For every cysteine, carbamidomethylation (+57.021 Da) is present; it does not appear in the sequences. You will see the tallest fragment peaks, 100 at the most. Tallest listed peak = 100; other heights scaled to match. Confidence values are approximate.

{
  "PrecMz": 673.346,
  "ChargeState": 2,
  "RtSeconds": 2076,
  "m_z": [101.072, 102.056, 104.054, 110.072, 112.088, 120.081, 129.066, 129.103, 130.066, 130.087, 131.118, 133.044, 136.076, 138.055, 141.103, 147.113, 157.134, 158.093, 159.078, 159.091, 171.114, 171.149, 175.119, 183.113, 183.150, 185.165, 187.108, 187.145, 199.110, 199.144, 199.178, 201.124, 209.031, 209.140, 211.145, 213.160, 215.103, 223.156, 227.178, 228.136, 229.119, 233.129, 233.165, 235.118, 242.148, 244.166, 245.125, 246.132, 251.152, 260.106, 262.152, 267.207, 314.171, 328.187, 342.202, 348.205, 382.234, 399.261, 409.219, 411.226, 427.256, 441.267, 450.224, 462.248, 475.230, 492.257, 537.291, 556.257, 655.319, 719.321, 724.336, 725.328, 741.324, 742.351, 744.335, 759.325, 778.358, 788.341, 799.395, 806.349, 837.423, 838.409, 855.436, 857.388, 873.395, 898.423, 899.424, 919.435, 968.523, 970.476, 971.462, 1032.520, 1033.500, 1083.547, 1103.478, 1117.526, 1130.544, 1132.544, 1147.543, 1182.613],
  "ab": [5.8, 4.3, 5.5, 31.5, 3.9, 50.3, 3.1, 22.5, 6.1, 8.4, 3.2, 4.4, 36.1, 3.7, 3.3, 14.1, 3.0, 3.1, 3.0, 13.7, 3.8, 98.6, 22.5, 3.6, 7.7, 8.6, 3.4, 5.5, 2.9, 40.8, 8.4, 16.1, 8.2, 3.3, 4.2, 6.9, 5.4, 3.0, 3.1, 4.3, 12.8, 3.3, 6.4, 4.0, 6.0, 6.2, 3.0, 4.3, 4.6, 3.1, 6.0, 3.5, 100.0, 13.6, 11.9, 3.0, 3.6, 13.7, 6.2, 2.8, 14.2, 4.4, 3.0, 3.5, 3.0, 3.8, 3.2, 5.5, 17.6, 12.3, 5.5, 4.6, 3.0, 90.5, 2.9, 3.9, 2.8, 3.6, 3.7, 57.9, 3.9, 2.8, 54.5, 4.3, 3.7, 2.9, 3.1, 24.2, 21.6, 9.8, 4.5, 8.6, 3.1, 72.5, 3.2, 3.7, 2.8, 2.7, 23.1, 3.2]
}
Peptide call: VVDLISYM[Oxidation]FSR
Est. probability: 0.99
Modifications: oxidation on M8
Formula: C61H96N14O18S
Monoisotopic mass: 1344.6748 Da
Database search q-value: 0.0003
Fragment annotation: 175.12 [y1] | 262.15 [y2] | 409.22 [y3] | 556.26 [y4] | 719.32 [y5] | 806.35 [y6] | 919.44 [y7] | 1032.52 [y8] | 1147.54 [y9] | 199.14 [b2] | 314.17 [b3] | 427.26 [b4] | 158.09 [y1-NH3] | 245.13 [y2-NH3] | 492.26 [y4-CH4SO] | 655.32 [y5-CH4SO] | 742.35 [y6-CH4SO] | 788.34 [y6-H2O] | 855.44 [y7-CH4SO] | 968.52 [y8-CH4SO] | 1083.55 [y9-CH4SO] | 1182.61 [y10-CH4SO] | 171.15 [a2] | 399.26 [a4] | 183.11 [int IS-H2O] | 187.11 [int VD-CO] | 201.12 [int IS] | 215.10 [int VD] | 227.18 [int LI] | 229.12 [int DL] | 328.19 [int VDL] | 342.20 [int DLI] | 104.05 [immonium M] | 112.09 [immonium R-NH3] | 120.08 [immonium F] | 136.08 [immonium Y]

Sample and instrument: The origin of the sample is Trichuris suis. The study characterises N-glycans of the porcine whipworm Trichuris suis and tests their recognition by lectins, C-reactive protein and infected pig sera using a natural glycan microarray. The deposited LC-MS/MS run is a proteomic identification of a selected SDS-PAGE gel band from worm material. Proteolysis: trypsin. Mass spectrometer used: Q Exactive.